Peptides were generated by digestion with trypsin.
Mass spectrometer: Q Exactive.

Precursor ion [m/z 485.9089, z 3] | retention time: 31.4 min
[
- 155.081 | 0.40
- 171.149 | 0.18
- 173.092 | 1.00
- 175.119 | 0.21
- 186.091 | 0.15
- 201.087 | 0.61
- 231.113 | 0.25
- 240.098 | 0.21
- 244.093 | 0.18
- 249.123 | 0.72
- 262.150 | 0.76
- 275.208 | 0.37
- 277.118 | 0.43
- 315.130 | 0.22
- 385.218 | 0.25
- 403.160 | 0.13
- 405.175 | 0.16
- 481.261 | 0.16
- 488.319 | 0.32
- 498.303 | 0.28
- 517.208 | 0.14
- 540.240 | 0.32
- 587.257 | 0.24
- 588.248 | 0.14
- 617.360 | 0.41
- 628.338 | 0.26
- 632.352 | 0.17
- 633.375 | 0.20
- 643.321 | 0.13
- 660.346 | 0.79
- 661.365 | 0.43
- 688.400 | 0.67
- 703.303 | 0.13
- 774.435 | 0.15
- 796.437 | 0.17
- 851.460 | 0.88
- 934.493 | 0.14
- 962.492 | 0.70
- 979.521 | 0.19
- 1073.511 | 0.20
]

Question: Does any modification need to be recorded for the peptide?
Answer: Negative.

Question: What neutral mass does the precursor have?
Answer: Evaluating 3 × (m/z − 1.00728) gives 1454.705 Da.

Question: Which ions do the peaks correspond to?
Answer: 173.09: a2, 851.46: y7, 249.12: int EF-CO, 962.49: y8-NH3, 688.40: y6, 201.09: b2, 277.12: int EF, 617.36: y5, 275.21: y2, 488.32: y4, 315.13: int AEN, 979.52: y8, 244.09: int EN, 405.18: int FEQ, 481.26: y8-H2O^2+

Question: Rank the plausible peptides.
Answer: AEFEQYAENVKK
Certainty: 99%

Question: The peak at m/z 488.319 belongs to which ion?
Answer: mz=488.319; ion=y4; description=the last 4 residues (NVKK), charge 1+

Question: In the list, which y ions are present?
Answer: y2, y4, y5, y6, y7 and y8.

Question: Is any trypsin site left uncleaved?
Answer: Count: 1. Location: after K11.

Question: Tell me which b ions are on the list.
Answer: b2.